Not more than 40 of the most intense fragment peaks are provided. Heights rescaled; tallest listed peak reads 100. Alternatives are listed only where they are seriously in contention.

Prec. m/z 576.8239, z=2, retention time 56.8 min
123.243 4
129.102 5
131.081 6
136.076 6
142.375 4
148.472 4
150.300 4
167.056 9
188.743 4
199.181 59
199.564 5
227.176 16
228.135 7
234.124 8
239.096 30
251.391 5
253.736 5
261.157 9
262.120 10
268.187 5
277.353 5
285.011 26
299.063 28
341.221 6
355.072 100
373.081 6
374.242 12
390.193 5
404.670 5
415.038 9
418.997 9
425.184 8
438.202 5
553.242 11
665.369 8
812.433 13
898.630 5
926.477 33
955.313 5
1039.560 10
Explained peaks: 261.157 (y2 +NK), 374.242 (y3 +I), 665.369 (y5 +YQ), 812.433 (y6 +F), 926.477 (y7 +N), 1039.560 (y8 +I), 227.176 (b2 +II), 341.221 (b3 +N), 129.102 (y1-H2O), 199.181 (a2), 425.184 (int. NFY), 553.242 (int. NFYQ), 136.076 (Y immonium)
Match: IINFYQINK 99%
Modified residues: none
Chemical formula: C55H85N13O14
Monoisotopic mass: 1151.6339 Da
Mass error: -0.6 ppm
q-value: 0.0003
Protein match: WD repeat-containing protein, putative (PBANKA_1428300, A0A509B079)
Location: 468-476
Organism: Plasmodium berghei
Measured neutral mass: 1151.633 Da

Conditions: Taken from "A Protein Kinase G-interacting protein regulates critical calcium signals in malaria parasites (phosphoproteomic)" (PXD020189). The sample was prepared from Plasmodium berghei ANKA. Conditions of this sample: strain: ANKA. Digestion was done with trypsin. The measurements were made on Orbitrap Fusion Lumos.